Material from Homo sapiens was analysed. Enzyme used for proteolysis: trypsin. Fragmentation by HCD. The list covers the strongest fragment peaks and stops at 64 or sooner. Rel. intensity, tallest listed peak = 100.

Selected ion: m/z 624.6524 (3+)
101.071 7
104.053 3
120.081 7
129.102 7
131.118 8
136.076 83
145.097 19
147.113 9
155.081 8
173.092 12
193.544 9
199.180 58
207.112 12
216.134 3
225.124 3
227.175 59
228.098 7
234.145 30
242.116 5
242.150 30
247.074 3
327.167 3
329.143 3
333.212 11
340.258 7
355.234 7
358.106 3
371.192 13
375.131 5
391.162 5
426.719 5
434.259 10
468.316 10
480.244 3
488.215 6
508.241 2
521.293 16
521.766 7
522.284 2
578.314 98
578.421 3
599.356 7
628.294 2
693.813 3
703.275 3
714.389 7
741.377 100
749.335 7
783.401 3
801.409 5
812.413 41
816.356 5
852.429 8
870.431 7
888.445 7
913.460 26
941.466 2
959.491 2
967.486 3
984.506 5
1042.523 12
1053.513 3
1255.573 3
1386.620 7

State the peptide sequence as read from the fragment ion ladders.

Converting the precursor at m/z 624.6524 (3+) to neutral mass gives 1870.935 Da.

Beginning at water plus a proton (19.018), read the y ions from the C-terminus:
y1 147.113: +128.095 = K
y2 234.145: +87.032 = S
y3 333.212: +99.067 = V
y4 434.259: +101.047 = T
y5 521.293: +87.034 = S
y6 578.314: +57.021 = G
y7 741.377: +163.063 = Y
y8 812.413: +71.036 = A
y9 913.460: +101.047 = T
y10 984.506: +71.046 = A
Last y -> MH+ (whole peptide): 887.44 = residues left unassigned

b series from the N-terminal end, starting value H+ (1.007):
b2 227.175: +226.168 = tentatively L/I + L/I
b3 340.258: +113.083 = L/I
b4 468.316: +128.058 = Q
b5 599.356: +131.040 = M
b6 714.389: +115.033 = D
b7 801.409: +87.020 = S
b8 888.445: +87.036 = S
b9 959.491: +71.046 = A

So far the sequence reads <gap 226.168>LQMDSSATAYGSTVSK, with masses in place of the unread parts. L = Leu or Ile.

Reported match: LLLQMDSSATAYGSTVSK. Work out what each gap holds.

LL accounts for the 226.168 gap (calc. 226.168).
The peptide's calculated mass is 1870.935 Da.

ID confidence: secure, 99%
Fragment annotation:
101.071  immonium Q
104.053  immonium M
129.102  y1-H2O
136.076  immonium Y
145.097  internal-AT-CO
147.113  y1
155.081  internal-AT-H2O
173.092  internal-AT
199.180  a2
216.134  y2-H2O
227.175  b2
234.145  y2
242.150  internal-LQ
247.074  internal-MD
333.212  y3
340.258  b3
355.234  internal-LLQ
371.192  y7^2
375.131  internal-QMD
434.259  y4
468.316  b4
488.215  internal-LQMD
521.293  y5
578.314  y6
599.356  b5
628.294  y13-H2O^2
693.813  y14-H2O^2
714.389  b6
741.377  y7
783.401  b7-H2O
801.409  b7
812.413  y8
870.431  b8-H2O
888.445  b8
913.460  y9
941.466  b9-H2O
959.491  b9
984.506  y10
1042.523  b10-H2O
1053.513  y11-H2O
1255.573  y13-H2O
1386.620  y14-H2O